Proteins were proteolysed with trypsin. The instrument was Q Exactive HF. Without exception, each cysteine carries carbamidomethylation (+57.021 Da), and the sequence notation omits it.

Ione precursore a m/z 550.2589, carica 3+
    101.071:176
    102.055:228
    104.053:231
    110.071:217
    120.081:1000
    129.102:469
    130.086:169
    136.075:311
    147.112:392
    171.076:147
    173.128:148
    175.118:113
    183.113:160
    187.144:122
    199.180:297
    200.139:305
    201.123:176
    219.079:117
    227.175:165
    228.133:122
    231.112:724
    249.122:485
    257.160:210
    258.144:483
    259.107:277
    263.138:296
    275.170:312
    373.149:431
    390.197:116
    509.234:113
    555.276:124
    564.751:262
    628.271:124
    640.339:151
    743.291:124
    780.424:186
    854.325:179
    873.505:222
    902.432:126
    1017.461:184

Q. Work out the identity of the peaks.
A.
ion	m/z
y1	147.112
y2	275.170
y3	390.197
y5	640.339
y7	902.432
y8	1017.461
y8++	509.234
y1-H2O	129.102
y1-NH3	130.086
y2-H2O	257.160
y2-NH3	258.144
b2-H2O	259.107
b3-H2O	373.149
a1	102.055
a2	249.122
NL-CO internal	200.139
NL internal	228.133
imm(Q)	101.071
imm(H)	110.071
imm(F)	120.081

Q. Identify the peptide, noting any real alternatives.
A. EFNLQDFDHLDQK
Reliability: firm

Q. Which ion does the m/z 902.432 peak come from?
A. m/z 902.432 is due to y7, that is, the last 7 residues (FDHLDQK), charge 1+.

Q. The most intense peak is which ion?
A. Ion: imm(F). m/z: 120.081. Corresponds to the immonium ion of phenylalanine.

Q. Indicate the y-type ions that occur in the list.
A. y1, y2, y3, y5, y7 and y8.

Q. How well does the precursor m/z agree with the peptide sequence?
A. Calculation gives m/z 550.2582, hence an error of +1.2 ppm.